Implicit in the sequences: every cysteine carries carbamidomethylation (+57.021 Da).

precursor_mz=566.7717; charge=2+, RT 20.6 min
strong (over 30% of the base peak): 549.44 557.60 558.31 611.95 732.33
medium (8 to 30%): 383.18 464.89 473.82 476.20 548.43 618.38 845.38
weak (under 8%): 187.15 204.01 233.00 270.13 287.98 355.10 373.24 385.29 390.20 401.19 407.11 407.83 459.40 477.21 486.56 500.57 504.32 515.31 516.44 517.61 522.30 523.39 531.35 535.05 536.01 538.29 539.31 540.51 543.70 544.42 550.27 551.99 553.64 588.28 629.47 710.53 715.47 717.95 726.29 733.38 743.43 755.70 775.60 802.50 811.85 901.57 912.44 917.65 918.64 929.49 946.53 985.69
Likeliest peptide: ADTLNNNWGK
How sure: 99%
Modified residues: none
Error: -1.8 ppm
Matched intensity: 48%
Bonds covered: 7 of 9
Fragment assignments: {"b3-H2O": 270.13, "b4-H2O": 383.18, "y3": 390.20, "b4": 401.19, "y8-H2O 2+": 464.89, "y8 2+": 473.82, "y4": 504.32, "b5": 515.31, "y9 2+": 531.35, "precursor-H2O 2+": 557.60, "y5": 618.38, "b6": 629.47, "b7-NH3": 726.29, "y6": 732.33, "y6 isotope": 733.38, "b7": 743.43, "y7": 845.38, "b8-NH3": 912.44, "y8": 946.53}

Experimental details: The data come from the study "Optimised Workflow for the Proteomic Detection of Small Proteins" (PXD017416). The biological material was derived from Bacillus subtilis subsp. subtilis str. 168. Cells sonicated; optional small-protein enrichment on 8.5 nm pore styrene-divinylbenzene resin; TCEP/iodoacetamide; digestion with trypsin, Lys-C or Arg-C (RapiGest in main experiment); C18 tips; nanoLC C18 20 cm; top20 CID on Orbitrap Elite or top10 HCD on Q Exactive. Recorded for this sample: strain: 168 trp+; material: cells (intracellular proteins); extract: Lys-C digest; method: LTQ Orbitrap Elite, CID. Protein digestion was performed with trypsin. The technique used to fragment the peptides was CID. Expect fragment mass errors of up to 0.5 m/z.